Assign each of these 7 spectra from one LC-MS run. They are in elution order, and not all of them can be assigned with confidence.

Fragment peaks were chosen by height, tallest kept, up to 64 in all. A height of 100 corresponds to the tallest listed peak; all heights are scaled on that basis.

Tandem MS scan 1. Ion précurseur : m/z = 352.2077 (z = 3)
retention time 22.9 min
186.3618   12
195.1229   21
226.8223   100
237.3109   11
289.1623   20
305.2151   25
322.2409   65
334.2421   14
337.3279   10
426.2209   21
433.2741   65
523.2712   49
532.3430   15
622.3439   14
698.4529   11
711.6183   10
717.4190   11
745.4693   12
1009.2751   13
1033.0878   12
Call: [TMTpro]-QVPHGGR (highly likely)
PTMs: a TMTpro tag on the N-terminus; Chemical formula: C39[13C]7H76N14[15N]2O12; Cleavages seen: 4 of 6; Precursor neutral mass: 1053.601 Da; Residues whose order the peaks leave open: G5-R7
Marked peaks:
y3	289.16
intact tag	305.22
y4	426.22
b1	433.27
y5	523.27
b2	532.34
y6	622.34

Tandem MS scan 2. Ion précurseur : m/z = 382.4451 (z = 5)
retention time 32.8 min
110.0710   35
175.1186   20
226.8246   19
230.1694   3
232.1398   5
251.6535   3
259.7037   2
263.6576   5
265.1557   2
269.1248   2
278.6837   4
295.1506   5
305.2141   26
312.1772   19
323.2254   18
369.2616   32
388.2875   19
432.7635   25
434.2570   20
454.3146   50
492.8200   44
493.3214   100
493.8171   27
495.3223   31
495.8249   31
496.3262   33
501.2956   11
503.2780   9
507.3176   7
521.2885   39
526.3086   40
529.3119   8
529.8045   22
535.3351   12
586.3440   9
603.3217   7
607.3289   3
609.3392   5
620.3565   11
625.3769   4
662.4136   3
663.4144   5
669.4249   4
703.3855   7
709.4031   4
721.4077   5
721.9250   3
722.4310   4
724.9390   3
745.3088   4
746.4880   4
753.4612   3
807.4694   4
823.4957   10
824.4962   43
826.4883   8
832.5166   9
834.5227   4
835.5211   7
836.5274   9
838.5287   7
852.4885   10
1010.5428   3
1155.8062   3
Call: [TMTpro]-K[TMTpro]LGHK[TMTpro]QER (more likely than not)
Precursor neutral mass: 1907.189 Da
Marked peaks:
immonium H	110.07
y1	175.12
intact tag	305.21
b1^2+	369.26
y4^2+	432.76
b3^2+	454.31
y5^2+	501.30
y6-NH3^2+	521.29
y6^2+	529.80
y7^2+	586.34
Further peaks fit a co-eluting peptide: [TMTpro]-ESVTIHR [z=3] - y2 312.18, y4 526.31, b3 620.36, y5 625.38, b4 721.41

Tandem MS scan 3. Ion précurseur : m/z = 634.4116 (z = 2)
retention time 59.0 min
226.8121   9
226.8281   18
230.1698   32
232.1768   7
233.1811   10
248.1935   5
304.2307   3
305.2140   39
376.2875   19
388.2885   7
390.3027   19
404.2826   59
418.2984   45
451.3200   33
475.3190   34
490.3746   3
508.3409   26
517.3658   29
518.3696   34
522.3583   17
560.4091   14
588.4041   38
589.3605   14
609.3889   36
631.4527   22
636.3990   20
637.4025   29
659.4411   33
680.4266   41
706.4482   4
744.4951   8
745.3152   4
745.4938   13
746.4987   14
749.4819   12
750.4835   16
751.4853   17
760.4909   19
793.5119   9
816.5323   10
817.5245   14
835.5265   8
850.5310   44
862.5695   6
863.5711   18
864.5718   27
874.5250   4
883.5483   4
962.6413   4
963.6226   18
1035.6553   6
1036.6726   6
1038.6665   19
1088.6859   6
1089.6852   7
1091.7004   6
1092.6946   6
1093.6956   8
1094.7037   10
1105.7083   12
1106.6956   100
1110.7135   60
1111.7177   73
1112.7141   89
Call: [TMTpro]-LGIATGK[TMTpro] (highly likely)
PTMs: a TMTpro tag on the N-terminus and a TMTpro tag on K7; Chemical formula: C45[13C]14H104N10[15N]4O15; Cleavages seen: 6 of 6; Precursor neutral mass: 1266.809 Da; Residues whose order the peaks leave open: none
Marked peaks:
intact tag	305.21
a1	390.30
b1	418.30
y1	451.32
b2	475.32
y2	508.34
a3	560.41
b3	588.40
y3	609.39
b4	659.44
y4	680.43
b5	760.49
y5	793.51
y6	850.53

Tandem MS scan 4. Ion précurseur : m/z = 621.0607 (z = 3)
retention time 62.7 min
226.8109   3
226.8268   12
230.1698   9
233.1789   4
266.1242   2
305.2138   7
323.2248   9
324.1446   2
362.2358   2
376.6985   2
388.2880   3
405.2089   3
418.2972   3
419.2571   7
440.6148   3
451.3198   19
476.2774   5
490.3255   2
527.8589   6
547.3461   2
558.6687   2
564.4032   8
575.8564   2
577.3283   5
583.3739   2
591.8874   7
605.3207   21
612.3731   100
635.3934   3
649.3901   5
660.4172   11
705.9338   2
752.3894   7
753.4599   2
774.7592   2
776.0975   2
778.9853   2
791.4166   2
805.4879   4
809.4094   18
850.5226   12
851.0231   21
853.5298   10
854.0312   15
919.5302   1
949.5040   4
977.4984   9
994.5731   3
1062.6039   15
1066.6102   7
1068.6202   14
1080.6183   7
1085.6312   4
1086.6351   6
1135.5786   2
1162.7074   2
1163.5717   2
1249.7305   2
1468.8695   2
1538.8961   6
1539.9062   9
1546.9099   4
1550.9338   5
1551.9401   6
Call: [TMTpro]-LK[TMTpro]ENGFIK[TMTpro] (highly likely)
PTMs: a TMTpro tag on the N-terminus, a TMTpro tag on K2 and a TMTpro tag on K8; Chemical formula: C68[13C]21H148N14[15N]6O21; Cleavages seen: 6 of 7; Precursor neutral mass: 1860.160 Da; Residues whose order the peaks leave open: K2-E3
Marked peaks:
intact tag	305.21
b1	418.30
y1	451.32
b3^2+	490.33
b4^2+	547.35
y2	564.40
b5^2+	575.86
b6^2+	649.39
b7^2+	705.93

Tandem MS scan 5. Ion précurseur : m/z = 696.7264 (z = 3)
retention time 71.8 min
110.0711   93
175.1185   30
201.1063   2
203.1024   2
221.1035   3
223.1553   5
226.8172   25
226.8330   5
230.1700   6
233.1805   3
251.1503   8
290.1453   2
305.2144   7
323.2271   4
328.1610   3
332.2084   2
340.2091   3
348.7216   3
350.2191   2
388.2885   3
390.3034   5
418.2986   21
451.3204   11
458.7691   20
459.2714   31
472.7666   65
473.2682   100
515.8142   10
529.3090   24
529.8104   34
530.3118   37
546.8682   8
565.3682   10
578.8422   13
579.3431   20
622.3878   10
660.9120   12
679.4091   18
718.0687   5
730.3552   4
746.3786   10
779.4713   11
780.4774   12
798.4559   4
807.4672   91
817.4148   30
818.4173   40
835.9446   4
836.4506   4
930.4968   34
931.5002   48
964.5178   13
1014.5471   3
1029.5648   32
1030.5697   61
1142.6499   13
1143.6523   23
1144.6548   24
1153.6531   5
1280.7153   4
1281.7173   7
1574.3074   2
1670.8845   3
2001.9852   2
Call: not identified
Precursor neutral mass: 2087.157 Da
Several fragments fit a peptide of similar m/z: [TMTpro]-LFGGQHLVIAQQSLDR [z=3] - y1 175.12, y2 290.15, b2 565.37, b3 622.39, b4 679.41, y6 746.38, b5 807.47, y7 817.41, y8 930.50, y9 1029.56, y10 1142.65

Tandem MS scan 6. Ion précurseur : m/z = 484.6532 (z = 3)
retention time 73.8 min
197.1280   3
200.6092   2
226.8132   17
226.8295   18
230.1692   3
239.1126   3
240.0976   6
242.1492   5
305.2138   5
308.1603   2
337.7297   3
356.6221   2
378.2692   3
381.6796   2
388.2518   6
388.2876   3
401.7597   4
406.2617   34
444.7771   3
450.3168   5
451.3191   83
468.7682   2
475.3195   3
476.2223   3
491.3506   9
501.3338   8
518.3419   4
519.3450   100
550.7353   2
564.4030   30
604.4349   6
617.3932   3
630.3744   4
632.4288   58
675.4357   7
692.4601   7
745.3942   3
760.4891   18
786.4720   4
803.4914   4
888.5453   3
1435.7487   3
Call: [TMTpro]-TLLQQLK[TMTpro] (highly likely)
PTMs: a TMTpro tag on the N-terminus and a TMTpro tag on K7; Chemical formula: C54[13C]14H120N12[15N]4O17; Cleavages seen: 6 of 6; Precursor neutral mass: 1450.938 Da; Residues whose order the peaks leave open: none
Marked peaks:
internal-LQ	242.15
intact tag	305.21
a1	378.27
b1	406.26
y1	451.32
a2	491.35
b2-H2O	501.33
b2	519.35
y2	564.40
a3	604.43
b3	632.43
y3-NH3	675.44
y3	692.46
b4	760.49
y4-NH3	803.49
b5	888.55

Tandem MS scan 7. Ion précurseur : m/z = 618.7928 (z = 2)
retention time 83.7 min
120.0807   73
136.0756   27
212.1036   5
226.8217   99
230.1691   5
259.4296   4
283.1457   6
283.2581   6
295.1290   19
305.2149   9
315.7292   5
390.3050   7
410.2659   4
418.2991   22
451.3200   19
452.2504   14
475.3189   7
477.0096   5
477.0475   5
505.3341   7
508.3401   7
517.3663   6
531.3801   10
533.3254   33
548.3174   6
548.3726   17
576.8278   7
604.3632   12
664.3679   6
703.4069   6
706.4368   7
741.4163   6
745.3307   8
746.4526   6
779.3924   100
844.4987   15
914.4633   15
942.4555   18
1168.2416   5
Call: [TMTpro]-LDMDYFE (about even)
Precursor neutral mass: 1235.571 Da
Marked peaks:
immonium F	120.08
immonium Y	136.08
y2	295.13
intact tag	305.21
a1	390.31
b1	418.30
a2	505.33
b2	533.33
b3	664.37
b4	779.39
a5	914.46
b5	942.46

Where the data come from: Proteins were cut into peptides with trypsin. For these measurements the instrument was Orbitrap Fusion Lumos.